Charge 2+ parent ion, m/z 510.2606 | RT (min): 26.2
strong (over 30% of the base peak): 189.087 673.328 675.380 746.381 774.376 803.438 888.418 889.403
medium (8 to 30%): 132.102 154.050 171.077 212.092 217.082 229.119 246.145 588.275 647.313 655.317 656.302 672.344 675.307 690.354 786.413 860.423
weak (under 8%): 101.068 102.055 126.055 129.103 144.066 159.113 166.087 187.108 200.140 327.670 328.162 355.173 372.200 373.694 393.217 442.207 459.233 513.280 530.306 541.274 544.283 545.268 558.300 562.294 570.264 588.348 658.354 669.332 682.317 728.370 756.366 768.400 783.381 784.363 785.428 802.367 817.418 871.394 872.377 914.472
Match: SEQSRSVNI (prob. 99%)
Modifications: none; Molecular formula: C40H70N14O17; Bonds covered: 7 of 8; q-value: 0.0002; Organism: Homo sapiens; Observed mass: 1018.507 Da; Order taken from the database: S1-E2
Peak assignments: 102.055 imm E | 132.102 y1 | 159.113 SV-CO internal | 187.108 SV internal | 189.087 a2 | 217.082 b2 | 229.119 y2-NH3 | 246.145 y2 | 372.200 QSR internal | 393.217 y7-H2O(2+) | 459.233 QSRS internal | 570.264 b5-H2O | 588.275 b5 | 588.348 y5 | 647.313 a6 | 658.354 y6-NH3 | 675.307 b6 | 675.380 y6 | 746.381 a7 | 756.366 b7-H2O | 774.376 b7 | 785.428 y7-H2O | 786.413 y7-NH3 | 803.438 y7 | 860.423 a8 | 871.394 b8-NH3 | 888.418 b8 | 914.472 y8-H2O

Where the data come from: Source organism: Homo sapiens. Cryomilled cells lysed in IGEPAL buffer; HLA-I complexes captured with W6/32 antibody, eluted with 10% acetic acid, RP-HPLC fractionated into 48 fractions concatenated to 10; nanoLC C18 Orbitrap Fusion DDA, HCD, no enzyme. These peptides were analyzed without prior protease digestion. The instrument was Orbitrap Fusion.